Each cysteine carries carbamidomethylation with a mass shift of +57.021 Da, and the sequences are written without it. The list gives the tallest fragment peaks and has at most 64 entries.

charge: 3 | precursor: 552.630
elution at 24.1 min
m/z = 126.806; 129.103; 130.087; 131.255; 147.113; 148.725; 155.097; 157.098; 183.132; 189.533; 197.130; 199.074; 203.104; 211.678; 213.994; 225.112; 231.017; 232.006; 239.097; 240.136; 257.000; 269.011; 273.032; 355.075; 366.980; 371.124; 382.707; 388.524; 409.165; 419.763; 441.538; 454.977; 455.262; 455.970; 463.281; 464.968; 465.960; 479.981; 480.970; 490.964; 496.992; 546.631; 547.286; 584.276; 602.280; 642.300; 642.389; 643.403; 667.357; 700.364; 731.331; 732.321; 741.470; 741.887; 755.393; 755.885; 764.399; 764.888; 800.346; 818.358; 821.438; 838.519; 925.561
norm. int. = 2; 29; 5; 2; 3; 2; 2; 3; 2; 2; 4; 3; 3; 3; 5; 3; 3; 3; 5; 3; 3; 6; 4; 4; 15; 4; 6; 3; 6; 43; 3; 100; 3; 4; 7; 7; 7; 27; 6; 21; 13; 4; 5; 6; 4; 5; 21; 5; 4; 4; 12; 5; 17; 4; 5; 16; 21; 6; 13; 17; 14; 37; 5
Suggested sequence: KQEESESPVERPLK 0.99
Modifications: none | Precursor neutral mass: 1654.868 Da
Peak assignments: y1-H2O at 129.103, y1-NH3 at 130.087, y1 at 147.113, b2-NH3 at 240.136, y7 2+ at 419.763, y8 2+ at 463.281, precursor-H2O 3+ at 546.631, b5-H2O at 584.276, b5 at 602.280, y5 at 642.389, y12 2+ at 700.364, b6 at 731.331, y6 at 741.470, b13 2+ at 755.393, y13-NH3 2+ at 755.885, y13 2+ at 764.399, b7-H2O at 800.346, b7 at 818.358, y7 at 838.519, y8 at 925.561

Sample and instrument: Sampled organism(s): Homo sapiens. Method used for fragmentation: HCD.